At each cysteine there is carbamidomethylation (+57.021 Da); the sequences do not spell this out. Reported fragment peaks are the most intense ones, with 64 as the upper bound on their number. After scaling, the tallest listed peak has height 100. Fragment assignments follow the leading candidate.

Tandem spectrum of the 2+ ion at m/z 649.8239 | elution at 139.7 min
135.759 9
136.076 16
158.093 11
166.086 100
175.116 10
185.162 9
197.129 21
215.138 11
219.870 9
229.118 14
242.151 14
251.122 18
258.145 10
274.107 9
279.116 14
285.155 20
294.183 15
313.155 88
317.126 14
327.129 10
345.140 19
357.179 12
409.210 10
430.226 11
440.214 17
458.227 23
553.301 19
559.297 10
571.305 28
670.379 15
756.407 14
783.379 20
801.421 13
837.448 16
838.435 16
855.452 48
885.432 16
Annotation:
166.086 → y1
242.151 → int GAL
251.122 → int MF-CO
274.107 → b3
279.116 → int MF
285.155 → int VNA
313.155 → y2
317.126 → int NAM
327.129 → b4-H2O
345.140 → b4
357.179 → int DGAL
430.226 → a5
440.214 → b5-H2O
458.227 → b5
553.301 → b6-H2O
571.305 → b6
670.379 → b7
837.448 → b9-H2O
838.435 → b9-NH3
855.452 → b9
Possible identities:
1. TDGALLVNAMFF | 0.99
PTMs: none
Calculated mass: 1297.6377 Da
Precursor mass error: -3.4 ppm
Share of listed intensity explained: 70%
Bond coverage: 8 of 11

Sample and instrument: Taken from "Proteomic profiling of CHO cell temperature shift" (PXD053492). The sample material stems from Cricetulus griseus. Sample conditions: strain: CHO-K1 (monoclonal antibody producing); material: cells; medium: SFM-II; treatment: 37 °C (no shift). Cleaved with trypsin. The spectra come from Orbitrap Eclipse, and fragmentation was by HCD.